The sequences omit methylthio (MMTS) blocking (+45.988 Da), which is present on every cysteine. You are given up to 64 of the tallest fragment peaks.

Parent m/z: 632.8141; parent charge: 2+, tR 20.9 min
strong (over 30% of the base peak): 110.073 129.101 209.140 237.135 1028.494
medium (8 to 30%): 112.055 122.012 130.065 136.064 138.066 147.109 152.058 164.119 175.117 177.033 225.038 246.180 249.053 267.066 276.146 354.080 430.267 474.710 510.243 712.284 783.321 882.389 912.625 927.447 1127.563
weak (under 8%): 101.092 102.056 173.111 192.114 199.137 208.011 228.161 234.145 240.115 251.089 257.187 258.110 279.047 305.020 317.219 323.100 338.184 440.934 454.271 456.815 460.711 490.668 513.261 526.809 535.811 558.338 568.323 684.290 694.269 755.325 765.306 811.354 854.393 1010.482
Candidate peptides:
* HVTGGNMGGHAVK - 0.99
Mods: none; Elemental formula: C52H85N19O16S; Calculated mass: 1263.6142 Da; Precursor mass error: -0.5 ppm; Share of listed intensity explained: 46%; Bonds covered: 7 of 12; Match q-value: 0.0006; Observed mass: 1263.614 Da
Identified fragments:
Imm-H	110.073
a2	209.140
b2	237.135
y2	246.180
y3	317.219
b3	338.184
b10²⁺	474.710
y6	568.323
b9	811.354
y10	927.447
y11-H2O	1010.482
y11	1028.494
y12	1127.563

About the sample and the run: The sample was obtained from Solanum tuberosum. Sample details: material: tuber tissue. Digestion: trypsin. The mass spectrometer was Q Exactive.